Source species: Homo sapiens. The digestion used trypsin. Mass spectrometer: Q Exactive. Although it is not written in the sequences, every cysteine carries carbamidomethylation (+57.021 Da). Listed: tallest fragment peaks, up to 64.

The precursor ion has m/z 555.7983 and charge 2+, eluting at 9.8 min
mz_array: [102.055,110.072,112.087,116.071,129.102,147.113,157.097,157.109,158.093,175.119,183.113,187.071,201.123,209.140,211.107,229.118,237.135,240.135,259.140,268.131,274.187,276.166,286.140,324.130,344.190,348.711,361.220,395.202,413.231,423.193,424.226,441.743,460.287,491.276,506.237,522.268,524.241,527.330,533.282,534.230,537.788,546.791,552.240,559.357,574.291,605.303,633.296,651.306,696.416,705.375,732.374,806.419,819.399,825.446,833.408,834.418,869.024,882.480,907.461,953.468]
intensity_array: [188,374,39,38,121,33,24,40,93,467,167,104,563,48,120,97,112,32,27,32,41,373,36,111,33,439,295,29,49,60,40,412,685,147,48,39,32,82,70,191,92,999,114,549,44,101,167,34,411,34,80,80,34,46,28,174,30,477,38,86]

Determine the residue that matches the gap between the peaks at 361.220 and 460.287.
The distance between the peaks is 99.067, which fits the residue mass of valine (V), 99.068.

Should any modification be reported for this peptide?
No, nothing to report.

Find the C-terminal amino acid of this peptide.
Arginine (R).

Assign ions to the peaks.
546.791  prec-H2O(2+)
460.287  y4
201.123  a2
559.357  y5
882.480  y8
175.119  y1
348.711  y6(2+)
441.743  y8(2+)
696.416  y6
110.072  imm(H)
361.220  y3
534.230  b5-H2O
102.055  a1
633.296  b6-H2O
491.276  y9(2+)
129.102  internal-VG-CO
211.107  b2-H2O
552.240  b5
237.135  internal-HV
324.130  internal-GEH
187.071  internal-GE
229.118  b2
158.093  y1-NH3
732.374  b7-H2O
413.231  y7(2+)
209.140  internal-HV-CO
274.187  y2
157.109  y1-H2O
112.087  imm(R-NH3)
286.140  b3
819.399  b8-H2O
651.306  b6
344.190  y3-NH3
268.131  b3-H2O
157.097  internal-VG

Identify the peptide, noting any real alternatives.
EVGEHVVSVR 0.99

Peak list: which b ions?
b2, b3, b5 and b6.

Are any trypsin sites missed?
No site was missed.

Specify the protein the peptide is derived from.
Filamin-C (FLNC, Q14315), residues 2009 to 2018.

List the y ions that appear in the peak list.
y1, y2, y3, y4, y5, y6, y7, y8 and y9.